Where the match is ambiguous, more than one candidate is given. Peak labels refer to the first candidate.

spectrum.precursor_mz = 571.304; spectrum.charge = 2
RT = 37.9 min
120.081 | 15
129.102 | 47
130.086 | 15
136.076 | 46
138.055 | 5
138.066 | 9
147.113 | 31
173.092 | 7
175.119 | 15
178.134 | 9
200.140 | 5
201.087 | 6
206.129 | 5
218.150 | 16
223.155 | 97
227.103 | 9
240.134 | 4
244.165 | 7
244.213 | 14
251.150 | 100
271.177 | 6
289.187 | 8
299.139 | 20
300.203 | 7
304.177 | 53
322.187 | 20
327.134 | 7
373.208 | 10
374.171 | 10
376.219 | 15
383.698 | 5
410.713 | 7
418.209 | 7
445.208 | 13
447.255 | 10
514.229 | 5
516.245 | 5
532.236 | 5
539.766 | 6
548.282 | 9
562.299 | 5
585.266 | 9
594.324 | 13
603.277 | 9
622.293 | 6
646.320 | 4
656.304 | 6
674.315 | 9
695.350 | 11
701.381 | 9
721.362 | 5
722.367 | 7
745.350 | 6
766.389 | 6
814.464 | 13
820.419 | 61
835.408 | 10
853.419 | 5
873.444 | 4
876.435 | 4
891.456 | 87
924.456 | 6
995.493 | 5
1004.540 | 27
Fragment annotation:
| m/z | ion |
|---|---|
| 120.081 | immonium F |
| 129.102 | y1-H2O |
| 130.086 | y1-NH3 |
| 147.113 | y1 |
| 200.140 | y2-H2O |
| 218.150 | y2 |
| 223.155 | a2 |
| 227.103 | int(PE) |
| 251.150 | b2 |
| 271.177 | y3-H2O |
| 289.187 | y3 |
| 304.177 | b3-H2O |
| 322.187 | b3 |
| 374.171 | int(PEF) |
| 376.219 | y4 |
| 383.698 | b7++ |
| 410.713 | y8++ |
| 418.209 | b8-H2O++ |
| 445.208 | int(APEF) |
| 447.255 | y5 |
| 532.236 | int(PEFAS) |
| 548.282 | b5 |
| 562.299 | precursor-H2O++ |
| 594.324 | y6 |
| 603.277 | int(PEFASA) |
| 695.350 | b6 |
| 766.389 | b7 |
| 820.419 | y8 |
| 835.408 | b8-H2O |
| 853.419 | b8 |
| 873.444 | y9-H2O |
| 891.456 | y9 |
| 924.456 | b9 |
| 995.493 | b10 |
| 1004.540 | y10 |
Candidates, best first:
- HLAPEFASAAK (confidence 0.99)
Mods: none; Theoretical neutral mass: 1140.5928 Da; Explained intensity: 74%; Backbone bonds with an ion: 9 of 10; From protein: Thioredoxin, putative (EHI_021560, C4M067); Location: 55-65; Residues whose order the peaks leave open: P4-E5

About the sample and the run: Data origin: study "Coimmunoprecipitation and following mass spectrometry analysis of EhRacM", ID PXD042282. The sample was taken from Entamoeba histolytica HM-1:IMSS. Experimental condition: strain: HM-1:IMSS; material: trophozoites; genotype: empty vector (pEhEx-HA mock); treatment: DSP crosslinking; medium: BIS medium; extract: anti-HA co-immunoprecipitation eluate. Digestion enzyme: trypsin. MS used: Orbitrap Fusion Lumos.